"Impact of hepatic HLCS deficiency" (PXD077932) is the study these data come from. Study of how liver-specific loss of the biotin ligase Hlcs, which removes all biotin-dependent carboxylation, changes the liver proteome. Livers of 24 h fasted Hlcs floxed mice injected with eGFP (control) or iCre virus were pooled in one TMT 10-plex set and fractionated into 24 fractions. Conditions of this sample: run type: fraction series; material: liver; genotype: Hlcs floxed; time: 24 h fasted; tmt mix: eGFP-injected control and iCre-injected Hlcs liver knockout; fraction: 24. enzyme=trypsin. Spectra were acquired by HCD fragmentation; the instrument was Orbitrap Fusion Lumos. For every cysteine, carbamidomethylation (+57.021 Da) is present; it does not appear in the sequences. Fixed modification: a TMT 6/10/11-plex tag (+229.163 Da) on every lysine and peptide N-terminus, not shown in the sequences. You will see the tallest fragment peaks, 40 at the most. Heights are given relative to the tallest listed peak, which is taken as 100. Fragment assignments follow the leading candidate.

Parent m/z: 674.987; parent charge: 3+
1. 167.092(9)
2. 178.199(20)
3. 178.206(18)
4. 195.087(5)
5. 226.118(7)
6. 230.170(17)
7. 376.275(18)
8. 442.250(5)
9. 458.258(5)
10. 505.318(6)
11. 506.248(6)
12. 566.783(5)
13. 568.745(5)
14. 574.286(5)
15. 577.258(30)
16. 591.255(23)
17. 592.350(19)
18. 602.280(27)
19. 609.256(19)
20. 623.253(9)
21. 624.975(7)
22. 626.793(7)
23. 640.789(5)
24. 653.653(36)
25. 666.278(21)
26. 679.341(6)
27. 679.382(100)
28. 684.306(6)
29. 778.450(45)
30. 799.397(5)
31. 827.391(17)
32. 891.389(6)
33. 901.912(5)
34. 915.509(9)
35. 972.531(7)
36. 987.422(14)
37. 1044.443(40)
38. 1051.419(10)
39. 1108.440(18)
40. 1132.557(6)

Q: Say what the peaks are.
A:
- 376.28: y1 +K
- 505.32: y2 +E
- 592.35: y3 +S
- 679.38: y4 +S
- 778.45: y5 +V
- 915.51: y6 +H
- 458.26: y6(2+)
- 972.53: y7 +G
- 1132.56: y8 +C
- 566.78: y8(2+)
- 679.34: y10(2+) +PQ
- 506.25: b2 +M(ox)E
- 666.28: b3 +C
- 891.39: b5 +PQ
- 1051.42: b6 +C
- 1108.44: b7 +G
- 623.25: b8(2+) +H
- 442.25: b2-CH4SO
- 602.28: b3-CH4SO
- 827.39: b5-CH4SO
- 987.42: b6-CH4SO
- 1044.44: b7-CH4SO
- 653.65: prec-CH4SO(3+)
- 167.09: int. GH-CO
- 195.09: int. GH
- 226.12: int. PQ
- 230.17: tag ion

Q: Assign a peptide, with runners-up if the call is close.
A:
1. M(ox)ECPQCGHVSSEK [almost certain, 99%]